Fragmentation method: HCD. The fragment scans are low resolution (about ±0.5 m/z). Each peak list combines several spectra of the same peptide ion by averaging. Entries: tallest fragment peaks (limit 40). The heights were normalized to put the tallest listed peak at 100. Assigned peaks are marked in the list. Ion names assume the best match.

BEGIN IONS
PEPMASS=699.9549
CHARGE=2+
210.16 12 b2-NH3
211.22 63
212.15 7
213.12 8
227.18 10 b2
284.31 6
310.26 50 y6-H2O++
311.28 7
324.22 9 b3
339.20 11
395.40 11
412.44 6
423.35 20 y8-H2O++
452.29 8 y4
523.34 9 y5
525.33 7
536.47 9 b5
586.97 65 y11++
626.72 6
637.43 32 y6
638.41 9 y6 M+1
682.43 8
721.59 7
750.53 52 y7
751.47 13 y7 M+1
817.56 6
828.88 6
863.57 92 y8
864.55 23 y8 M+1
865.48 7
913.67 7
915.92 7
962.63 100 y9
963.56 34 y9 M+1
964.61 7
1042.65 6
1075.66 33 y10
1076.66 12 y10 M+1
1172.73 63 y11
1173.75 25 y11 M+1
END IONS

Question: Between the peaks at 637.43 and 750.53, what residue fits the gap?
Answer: gap=113.10; residue=leucine or isoleucine (L/I); residue mass=113.08

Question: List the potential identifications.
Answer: {"LIPLVILNAL(+6.02)EGK": "almost certain, 99%"}

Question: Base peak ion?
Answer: Ion y9 is the peak at m/z 962.63: the last 9 residues (VILNALEGK), charge 1+.

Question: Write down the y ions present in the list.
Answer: y4, y5, y6, y7, y8, y9, y10 and y11.

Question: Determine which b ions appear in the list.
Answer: b2, b3 and b5.